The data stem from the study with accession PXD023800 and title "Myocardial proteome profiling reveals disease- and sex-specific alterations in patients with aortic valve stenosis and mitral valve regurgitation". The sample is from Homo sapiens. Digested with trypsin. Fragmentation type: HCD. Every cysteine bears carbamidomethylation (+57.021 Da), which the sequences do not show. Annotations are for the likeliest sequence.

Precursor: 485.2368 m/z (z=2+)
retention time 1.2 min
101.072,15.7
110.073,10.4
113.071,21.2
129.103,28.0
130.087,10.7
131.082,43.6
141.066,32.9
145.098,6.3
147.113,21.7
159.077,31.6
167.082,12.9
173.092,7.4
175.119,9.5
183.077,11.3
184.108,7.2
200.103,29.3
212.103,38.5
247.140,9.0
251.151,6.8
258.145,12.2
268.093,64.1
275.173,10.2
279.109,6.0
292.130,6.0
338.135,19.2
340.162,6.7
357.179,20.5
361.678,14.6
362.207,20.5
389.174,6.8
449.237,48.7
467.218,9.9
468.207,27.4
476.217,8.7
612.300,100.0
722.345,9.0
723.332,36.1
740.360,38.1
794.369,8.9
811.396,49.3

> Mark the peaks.
147.11 = y1 +K | 275.17 = y2 +Q | 362.21 = y3 +S | 449.24 = y4 +S | 612.30 = y5 +Y | 740.36 = y6 +Q | 811.40 = y7 +A | 159.08 = b2 +GT | 129.10 = y1-H2O | 130.09 = y1-NH3 | 258.15 = y2-NH3 | 722.35 = y6-H2O | 723.33 = y6-NH3 | 361.68 = y6-H2O²⁺ | 794.37 = y7-NH3 | 141.07 = b2-H2O | 212.10 = b3-H2O | 340.16 = b4-H2O | 131.08 = a2 | 145.10 = int(TA-CO) | 173.09 = int(TA) | 200.10 = int(AQ) | 292.13 = int(QY) | 338.14 = int(YSS) | 101.07 = Q immonium

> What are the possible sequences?
GTAQYSSQK
Estimated probability: 99%
Alternative assignments: n/a

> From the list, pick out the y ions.
y1, y2, y3, y4, y5, y6 and y7.

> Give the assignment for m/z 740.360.
At m/z 740.360 the ion is y6, which denotes the last 6 residues (QYSSQK), charge 1+.

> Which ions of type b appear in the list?
b2.

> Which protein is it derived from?
Plakophilin-2 (PKP2, Q99959), residues 126 to 134.